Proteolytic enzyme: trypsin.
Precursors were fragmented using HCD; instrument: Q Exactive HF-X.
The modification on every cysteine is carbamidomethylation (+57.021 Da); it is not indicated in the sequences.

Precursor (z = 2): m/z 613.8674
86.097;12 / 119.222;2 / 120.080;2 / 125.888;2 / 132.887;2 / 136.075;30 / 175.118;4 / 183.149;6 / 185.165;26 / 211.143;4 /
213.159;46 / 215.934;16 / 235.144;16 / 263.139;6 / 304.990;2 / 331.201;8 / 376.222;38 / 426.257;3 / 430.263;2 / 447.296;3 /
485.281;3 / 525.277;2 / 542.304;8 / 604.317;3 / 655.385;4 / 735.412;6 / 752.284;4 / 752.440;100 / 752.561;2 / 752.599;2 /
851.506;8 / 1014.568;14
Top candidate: LVYVPIGPVNR
Confidence: almost certain
Monoisotopic mass: 1225.7183 Da; Explained intensity: 83%; Bond coverage: 7 of 10; Precursor neutral mass: 1225.720 Da; Order not shown by the fragments: L1-V2, P8-N10
Labelled peaks: [(86.097, "Imm-L/I"), (136.075, "Imm-Y"), (175.118, "y1"), (183.149, "internal PI-CO"), (185.165, "a2"), (211.143, "internal PI"), (213.159, "b2"), (263.139, "y5-NH3^2"), (376.222, "b3"), (426.257, "y8^2"), (485.281, "y4"), (525.277, "y5-NH3"), (542.304, "y5"), (655.385, "y6"), (735.412, "y7-NH3"), (752.440, "y7"), (851.506, "y8"), (1014.568, "y9")]